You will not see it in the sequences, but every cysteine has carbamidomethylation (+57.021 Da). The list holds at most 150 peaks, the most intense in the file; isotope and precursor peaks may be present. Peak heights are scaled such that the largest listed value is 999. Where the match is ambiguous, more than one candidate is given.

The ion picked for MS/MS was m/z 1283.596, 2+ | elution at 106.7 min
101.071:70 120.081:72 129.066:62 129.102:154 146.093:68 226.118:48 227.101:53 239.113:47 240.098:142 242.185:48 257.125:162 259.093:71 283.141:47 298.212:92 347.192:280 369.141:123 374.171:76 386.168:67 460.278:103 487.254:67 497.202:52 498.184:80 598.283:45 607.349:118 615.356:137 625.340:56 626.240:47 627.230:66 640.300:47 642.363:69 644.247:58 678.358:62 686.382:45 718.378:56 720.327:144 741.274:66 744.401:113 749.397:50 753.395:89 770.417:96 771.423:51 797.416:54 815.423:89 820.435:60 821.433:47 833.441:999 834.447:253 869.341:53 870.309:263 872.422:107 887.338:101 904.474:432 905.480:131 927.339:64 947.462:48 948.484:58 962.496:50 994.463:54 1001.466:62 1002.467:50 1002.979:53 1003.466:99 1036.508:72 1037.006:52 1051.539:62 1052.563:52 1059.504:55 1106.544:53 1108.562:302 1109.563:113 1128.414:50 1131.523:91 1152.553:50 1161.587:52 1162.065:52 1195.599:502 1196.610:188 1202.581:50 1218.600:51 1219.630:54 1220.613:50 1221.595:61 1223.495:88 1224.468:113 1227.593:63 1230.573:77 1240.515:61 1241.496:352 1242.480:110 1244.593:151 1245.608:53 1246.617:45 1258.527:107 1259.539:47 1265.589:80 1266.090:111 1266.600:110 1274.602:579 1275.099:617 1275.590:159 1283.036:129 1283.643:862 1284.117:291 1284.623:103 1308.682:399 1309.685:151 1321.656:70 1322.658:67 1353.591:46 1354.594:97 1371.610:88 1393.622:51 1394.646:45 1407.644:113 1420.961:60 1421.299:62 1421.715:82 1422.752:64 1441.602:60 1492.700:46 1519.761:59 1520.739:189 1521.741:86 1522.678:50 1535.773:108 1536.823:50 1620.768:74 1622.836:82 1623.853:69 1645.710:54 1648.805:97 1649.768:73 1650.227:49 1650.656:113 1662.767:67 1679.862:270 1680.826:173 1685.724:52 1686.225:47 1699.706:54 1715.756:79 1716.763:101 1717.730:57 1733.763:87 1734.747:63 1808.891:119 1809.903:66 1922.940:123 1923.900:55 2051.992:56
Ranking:
#1 QQEEENEGSNILSGFAPEFLKEA - high, 99%
Mods: none
Monoisotopic mass: 2565.1871 Da
Bonds covered: 16 of 22
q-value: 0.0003
Neutral mass: 2565.177 Da
Stretches of unproven order: S9-I11, P17-E18, K21-A23
Marked peaks: y7 = 833.441, precursor-H2O^2 iso1 = 1275.099, precursor-H2O^2 = 1274.602, y11 = 1195.599, y8 = 904.474, y12 = 1308.682, b11-NH3 = 1241.496, y10 = 1108.562, y3 = 347.192, y16 = 1679.862, b7-NH3 = 870.309, y7 iso1 = 834.447, y11 iso1 = 1196.610, b2 = 257.125, precursor-H2O^2 iso2 = 1275.590, y12 iso1 = 1309.685, b2-NH3 = 240.098, y8 iso1 = 905.480, b3-NH3 = 369.141, y18 = 1922.940, y17 = 1808.891, y5 = 607.349, y10 iso1 = 1109.563, b11 = 1258.527, y4 = 460.278, b7 = 887.338, b16-NH3 = 1716.763, b12-NH3 = 1354.594, y7-H2O = 815.423, b12 = 1371.610, b16 = 1733.763, y15 = 1622.836, b4-NH3 = 498.184, b16-H2O = 1715.756, b22-NH3^2 = 1230.573, internal PEF = 374.171, Imm-F = 120.081, internal EE = 259.093, a1 = 101.071, y15 iso1 = 1623.853, b3 = 386.168, internal PEFL = 487.254, b5-NH3 = 627.230, b6-NH3 = 741.274, y17 iso1 = 1809.903, b8-NH3 = 927.339, y9 = 1051.539, b11-H2O = 1240.515, b13-NH3 = 1441.602, b5 = 644.247, y6-H2O = 718.378, y19 = 2051.992, b15-NH3 = 1645.710, internal PE = 227.101, b7-H2O = 869.341, b4-H2O = 497.202, b10-NH3 = 1128.414, internal LK = 242.185, b5-H2O = 626.240, b11 iso1 = 1259.539, b2-H2O = 239.113, b12-H2O = 1353.591

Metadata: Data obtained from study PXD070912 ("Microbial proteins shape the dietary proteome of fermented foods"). Metaproteomic survey of 17 fermented foods, each analysed in triplicate, to measure how much microbial protein contributes to the food proteome. This subset holds three tempeh runs. The peptides result from digestion with trypsin. MS/MS on Orbitrap Exploris 480, fragmentation by HCD.